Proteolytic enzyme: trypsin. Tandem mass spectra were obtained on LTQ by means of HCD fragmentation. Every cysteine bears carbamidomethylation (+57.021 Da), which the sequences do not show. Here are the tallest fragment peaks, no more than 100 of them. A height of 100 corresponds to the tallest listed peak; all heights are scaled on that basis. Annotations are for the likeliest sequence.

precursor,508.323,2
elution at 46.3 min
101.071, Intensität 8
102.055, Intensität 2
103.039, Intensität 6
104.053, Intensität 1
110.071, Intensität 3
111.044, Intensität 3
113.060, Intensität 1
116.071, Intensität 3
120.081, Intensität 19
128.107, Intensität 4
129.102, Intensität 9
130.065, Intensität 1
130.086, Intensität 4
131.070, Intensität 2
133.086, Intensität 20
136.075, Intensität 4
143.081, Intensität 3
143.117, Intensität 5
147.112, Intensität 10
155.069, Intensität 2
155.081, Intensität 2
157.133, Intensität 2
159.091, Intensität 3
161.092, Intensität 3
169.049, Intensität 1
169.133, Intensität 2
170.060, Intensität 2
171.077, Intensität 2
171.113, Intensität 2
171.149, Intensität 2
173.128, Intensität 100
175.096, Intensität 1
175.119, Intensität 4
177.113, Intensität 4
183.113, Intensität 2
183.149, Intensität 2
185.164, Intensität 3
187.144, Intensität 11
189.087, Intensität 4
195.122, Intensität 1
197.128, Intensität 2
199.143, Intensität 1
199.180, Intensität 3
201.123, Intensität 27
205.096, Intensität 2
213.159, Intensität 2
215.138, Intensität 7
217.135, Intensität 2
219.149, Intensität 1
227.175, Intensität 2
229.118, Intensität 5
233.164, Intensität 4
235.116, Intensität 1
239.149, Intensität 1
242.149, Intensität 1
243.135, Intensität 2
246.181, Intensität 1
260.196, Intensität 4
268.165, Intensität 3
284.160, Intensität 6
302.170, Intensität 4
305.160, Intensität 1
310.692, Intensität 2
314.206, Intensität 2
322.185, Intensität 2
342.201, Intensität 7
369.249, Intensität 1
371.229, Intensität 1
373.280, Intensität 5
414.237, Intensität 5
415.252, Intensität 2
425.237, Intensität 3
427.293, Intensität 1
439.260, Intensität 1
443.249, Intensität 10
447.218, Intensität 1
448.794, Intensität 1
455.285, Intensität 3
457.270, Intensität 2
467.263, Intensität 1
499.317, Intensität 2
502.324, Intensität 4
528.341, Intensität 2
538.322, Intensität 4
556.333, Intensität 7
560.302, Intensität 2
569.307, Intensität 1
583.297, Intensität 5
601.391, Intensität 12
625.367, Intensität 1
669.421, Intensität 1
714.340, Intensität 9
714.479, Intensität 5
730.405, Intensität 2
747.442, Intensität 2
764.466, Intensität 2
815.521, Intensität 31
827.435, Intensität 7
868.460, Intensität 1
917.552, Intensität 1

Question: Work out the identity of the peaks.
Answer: y1 (147.11), y2 (260.20), y3 (373.28), y4 (502.32), y5 (601.39), y6 (714.48), y7 (815.52), b2 (201.12), b3 (302.17), b4 (415.25), y1-H2O (129.10), y1-NH3 (130.09), y8-H2O 2+ (448.79), b2-H2O (183.11), b3-H2O (284.16), a2 (173.13), precursor-H2O 2+ (499.32), int IV-CO (185.16), int TI-CO (187.14), int TI-H2O (197.13), int LI-CO (199.18), int IV (213.16), int TI (215.14), int LI (227.18), int VE (229.12), int EL (243.14), int VTI (314.21), int IVE (342.20), int TIVE (443.25), int IVEL (455.29), imm. E (102.06)

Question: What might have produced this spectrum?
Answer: TVTIVELIK
Match confidence: 99%

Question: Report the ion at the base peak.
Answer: The peak at m/z 173.128 is a2: the first 2 residues (TV), charge 1+, minus CO.

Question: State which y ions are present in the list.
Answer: y1, y2, y3, y4, y5, y6 and y7.

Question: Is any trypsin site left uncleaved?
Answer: It has none.